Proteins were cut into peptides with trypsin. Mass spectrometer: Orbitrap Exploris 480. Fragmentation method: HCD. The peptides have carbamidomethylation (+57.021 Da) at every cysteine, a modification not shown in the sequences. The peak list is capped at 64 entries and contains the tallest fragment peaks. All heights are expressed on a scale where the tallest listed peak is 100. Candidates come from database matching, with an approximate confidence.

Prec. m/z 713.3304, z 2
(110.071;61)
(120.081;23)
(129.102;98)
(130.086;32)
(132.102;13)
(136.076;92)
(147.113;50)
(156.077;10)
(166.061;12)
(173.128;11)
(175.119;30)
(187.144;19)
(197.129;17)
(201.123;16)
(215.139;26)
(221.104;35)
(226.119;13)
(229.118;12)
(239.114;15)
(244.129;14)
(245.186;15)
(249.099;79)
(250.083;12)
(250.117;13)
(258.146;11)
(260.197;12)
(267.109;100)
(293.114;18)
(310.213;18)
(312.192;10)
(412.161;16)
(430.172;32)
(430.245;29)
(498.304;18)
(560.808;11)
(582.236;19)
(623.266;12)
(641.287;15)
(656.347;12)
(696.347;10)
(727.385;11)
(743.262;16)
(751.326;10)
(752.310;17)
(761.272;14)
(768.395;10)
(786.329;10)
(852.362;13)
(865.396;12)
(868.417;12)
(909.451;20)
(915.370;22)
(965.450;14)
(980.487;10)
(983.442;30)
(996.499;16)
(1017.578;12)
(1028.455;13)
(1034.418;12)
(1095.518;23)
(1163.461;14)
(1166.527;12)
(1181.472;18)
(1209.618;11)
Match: EHYSEDKYEIL [99%]
Modifications: none; Chemical formula: C64H92N14O23; Mass error: +0.2 ppm; Share of listed intensity explained: 39%; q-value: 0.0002; Neutral mass: 1424.646 Da; Cleavage: one end was not made by the enzyme
Explained peaks:
(110.071;61) imm. H
(120.081;23) ?
(129.102;98) ?
(130.086;32) ?
(132.102;13) y_1
(136.076;92) imm. Y
(147.113;50) ?
(156.077;10) ?
(166.061;12) ?
(173.128;11) ?
(175.119;30) ?
(187.144;19) ?
(197.129;17) ?
(201.123;16) ?
(215.139;26) ?
(221.104;35) ?
(226.119;13) ?
(229.118;12) ?
(239.114;15) a_2
(244.129;14) ?
(245.186;15) y_2
(249.099;79) b_2-18
(250.083;12) ?
(250.117;13) ?
(258.146;11) ?
(260.197;12) ?
(267.109;100) b_2
(293.114;18) ?
(310.213;18) ?
(312.192;10) ?
(412.161;16) b_3-18
(430.172;32) b_3
(430.245;29) ?
(498.304;18) ?
(560.808;11) ?
(582.236;19) b_9-18(2+)
(623.266;12) ?
(641.287;15) ?
(656.347;12) ?
(696.347;10) ?
(727.385;11) ?
(743.262;16) b_6-18
(751.326;10) ?
(752.310;17) ?
(761.272;14) b_6
(768.395;10) ?
(786.329;10) ?
(852.362;13) ?
(865.396;12) ?
(868.417;12) ?
(909.451;20) y_7
(915.370;22) ?
(965.450;14) ?
(980.487;10) ?
(983.442;30) ?
(996.499;16) y_8
(1017.578;12) ?
(1028.455;13) ?
(1034.418;12) b_8-18
(1095.518;23) ?
(1163.461;14) b_9-18
(1166.527;12) ?
(1181.472;18) b_9
(1209.618;11) ?